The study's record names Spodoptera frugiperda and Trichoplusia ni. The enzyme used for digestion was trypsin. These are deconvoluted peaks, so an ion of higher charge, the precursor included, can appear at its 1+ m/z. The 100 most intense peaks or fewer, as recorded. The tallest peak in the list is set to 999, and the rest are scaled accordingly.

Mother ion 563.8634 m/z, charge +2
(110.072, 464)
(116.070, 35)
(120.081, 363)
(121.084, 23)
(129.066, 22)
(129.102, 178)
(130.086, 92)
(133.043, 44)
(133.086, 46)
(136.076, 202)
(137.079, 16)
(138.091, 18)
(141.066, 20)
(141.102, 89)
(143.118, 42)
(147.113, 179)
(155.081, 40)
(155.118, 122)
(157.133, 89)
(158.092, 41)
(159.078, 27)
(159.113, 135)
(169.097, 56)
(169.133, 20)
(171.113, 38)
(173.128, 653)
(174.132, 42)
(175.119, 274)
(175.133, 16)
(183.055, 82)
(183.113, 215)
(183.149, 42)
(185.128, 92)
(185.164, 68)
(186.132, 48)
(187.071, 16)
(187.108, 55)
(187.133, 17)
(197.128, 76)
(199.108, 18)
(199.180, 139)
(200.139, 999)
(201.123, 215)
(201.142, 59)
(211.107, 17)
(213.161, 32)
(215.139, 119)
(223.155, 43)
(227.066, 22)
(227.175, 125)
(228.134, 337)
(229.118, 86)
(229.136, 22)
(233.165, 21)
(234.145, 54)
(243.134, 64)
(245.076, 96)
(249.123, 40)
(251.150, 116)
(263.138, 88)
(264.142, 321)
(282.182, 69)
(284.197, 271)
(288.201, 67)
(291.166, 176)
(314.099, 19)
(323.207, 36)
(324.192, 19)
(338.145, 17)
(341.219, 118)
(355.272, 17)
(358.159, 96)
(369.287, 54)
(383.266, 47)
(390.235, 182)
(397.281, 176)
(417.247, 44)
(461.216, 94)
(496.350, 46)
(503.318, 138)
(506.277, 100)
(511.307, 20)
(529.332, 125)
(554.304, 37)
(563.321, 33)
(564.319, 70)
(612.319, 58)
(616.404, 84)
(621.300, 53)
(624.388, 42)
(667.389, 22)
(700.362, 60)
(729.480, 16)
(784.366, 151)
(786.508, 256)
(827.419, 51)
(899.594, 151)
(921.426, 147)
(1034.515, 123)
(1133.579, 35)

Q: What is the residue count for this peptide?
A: Residue count: 11.

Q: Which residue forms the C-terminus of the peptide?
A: K, that is, lysine.

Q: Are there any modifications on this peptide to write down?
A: None to report.

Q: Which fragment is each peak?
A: y1-18 (129.102), y1-17 (130.086), y1 (147.113), a2 (200.139), a2 M+1 (201.142), b2-17 (211.107), b2 (228.134), b2 M+1 (229.136), y2 (234.145), internal-LIG (284.197), y3 (291.166), b3-18 (323.207), b3-17 (324.192), b3 (341.219), internal-ILVG (383.266), y4 (390.235), internal-LIGI (397.281), y5 (503.318), y6 (616.404), y8 (786.508), y9 (899.594)

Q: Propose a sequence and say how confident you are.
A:
- NLIGIILVGSK (prob. 0.99)

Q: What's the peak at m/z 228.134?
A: m/z 228.134 represents b2, namely the first 2 residues (NL), charge 1+.

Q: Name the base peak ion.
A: m/z 200.139 is identified as a2, representing the first 2 residues (NL), charge 1+, minus CO.

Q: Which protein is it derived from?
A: SFRICE_017517 (SFRICE_017517, A0A2H1X1Y9, Spodoptera frugiperda), residues 50 to 60; the same sequence is also encoded elsewhere (other genes: 1).

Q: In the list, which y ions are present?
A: y1, y2, y3, y4, y5, y6, y8 and y9.